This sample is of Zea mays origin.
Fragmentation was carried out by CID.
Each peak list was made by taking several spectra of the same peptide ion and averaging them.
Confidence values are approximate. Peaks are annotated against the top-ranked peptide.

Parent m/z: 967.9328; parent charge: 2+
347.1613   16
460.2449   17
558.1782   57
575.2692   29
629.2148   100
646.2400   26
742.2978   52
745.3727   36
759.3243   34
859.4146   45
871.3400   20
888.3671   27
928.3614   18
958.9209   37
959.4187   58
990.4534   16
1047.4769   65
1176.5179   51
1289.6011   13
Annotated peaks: y3 +DGR = 347.16, y4 +L = 460.24, y5 +D = 575.27, y7 +GL = 745.37, y8 +N = 859.41, y9 +M = 990.45, y10 +G = 1047.48, y11 +E = 1176.52, y12 +I = 1289.60, b6 = 646.24, b7 +I = 759.32, b8 +E = 888.37, b5-NH3 = 558.18, b6-NH3 = 629.21, b7-NH3 = 742.30, b8-NH3 = 871.34, b9-NH3 = 928.36, precursor-H2O^2+ = 958.92, precursor-H2O^2+ iso1 = 959.42
Best hit: QAMEDAIEGMNGLDLDGR [confident, 99%]
PTMs: none; Formula: C77H127N23O31S2; Calculated monoisotopic mass: 1933.8510 Da; Explained intensity: 100%; Cleavages seen: 9 of 17